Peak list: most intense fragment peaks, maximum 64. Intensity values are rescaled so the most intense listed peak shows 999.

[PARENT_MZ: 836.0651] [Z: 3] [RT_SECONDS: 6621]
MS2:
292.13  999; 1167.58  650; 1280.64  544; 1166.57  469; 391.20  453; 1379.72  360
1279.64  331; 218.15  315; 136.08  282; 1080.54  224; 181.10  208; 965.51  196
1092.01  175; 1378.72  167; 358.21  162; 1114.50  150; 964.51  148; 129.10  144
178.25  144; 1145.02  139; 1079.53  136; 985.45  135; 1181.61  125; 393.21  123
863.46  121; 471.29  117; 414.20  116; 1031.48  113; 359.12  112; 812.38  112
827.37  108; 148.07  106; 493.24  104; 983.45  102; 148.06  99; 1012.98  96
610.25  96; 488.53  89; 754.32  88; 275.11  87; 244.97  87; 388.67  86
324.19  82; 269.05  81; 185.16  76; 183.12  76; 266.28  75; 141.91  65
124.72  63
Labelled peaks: 218.15 (y2 +AK) | 827.37 (y7) | 414.20 (y7^2) | 985.45 (y9 +SA) | 1114.50 (y10 +E) | 1012.98 (y18^2) | 1092.01 (y20^2 +SA) | 324.19 (b3 +[Gln->pyro-Glu]-QVL) | 1145.02 (b21^2) | 129.10 (y1-H2O) | 393.21 (b4-H2O) | 183.12 (a2)
Leading candidate: [Gln->pyro-Glu]-QVLSANAEHFAQIESAHEDIDAK 0.90
Chemical formula: C108H164N30O39
Intensity explained: 18%
Bonds covered: 6 of 22
Protein: Hypoxia up-regulated protein 1 (CELE_T24H7.2, Q22758)
Protein positions: 307-329
Organism: Caenorhabditis elegans
Measured neutral mass: 2505.173 Da

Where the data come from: The sample analysed here came from Caenorhabditis elegans. Sample conditions: material: whole body; genotype: wild type; treatment: Escherichia coli OP50 (control); time: 12 h post L4 (young adult); medium: peptone-free medium plates. The digest was prepared with trypsin. How were the spectra acquired? On Orbitrap Fusion Lumos, using HCD.